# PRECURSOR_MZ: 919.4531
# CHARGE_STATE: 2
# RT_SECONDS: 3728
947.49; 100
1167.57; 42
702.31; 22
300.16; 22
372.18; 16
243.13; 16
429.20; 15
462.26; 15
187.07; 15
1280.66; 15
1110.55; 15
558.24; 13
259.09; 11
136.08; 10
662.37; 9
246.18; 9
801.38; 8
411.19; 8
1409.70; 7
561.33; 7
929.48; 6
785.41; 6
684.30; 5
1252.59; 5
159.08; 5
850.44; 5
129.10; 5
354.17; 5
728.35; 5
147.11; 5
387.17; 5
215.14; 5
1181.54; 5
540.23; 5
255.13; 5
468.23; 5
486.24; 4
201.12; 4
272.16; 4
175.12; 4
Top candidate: DALEELGYPGMTVTDVK (99%)
Molecular formula: C80H128N18O29S
Mass error: +5.5 ppm
Share of listed intensity explained: 86%
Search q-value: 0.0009
Neutral mass: 1836.892 Da
Order not fixed by the main ion series: D1-A2, G10-M11, T14-D15
Interpreted peaks: 129.10 is y1-H2O; 136.08 is imm Y; 147.11 is y1; 159.08 is a2; 187.07 is b2; 201.12 is internal TV; 215.14 is internal LE-CO; 243.13 is internal LE; 246.18 is y2; 259.09 is internal EE; 272.16 is a3; 300.16 is b3; 354.17 is internal LEE-H2O; 372.18 is internal LEE; 387.17 is internal PGMT; 411.19 is b4-H2O; 429.20 is b4; 462.26 is y4; 486.24 is internal PGMTV; 540.23 is b5-H2O; 558.24 is b5; 561.33 is y5; 662.37 is y6; 728.35 is b7; 850.44 is y8; 929.48 is y9-H2O; 947.49 is y9; 1110.55 is y10; 1167.57 is y11; 1280.66 is y12; 1409.70 is y13

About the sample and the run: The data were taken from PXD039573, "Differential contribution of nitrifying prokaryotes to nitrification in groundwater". Protease for the digest: trypsin. Which instrument and fragmentation? Q Exactive HF and HCD.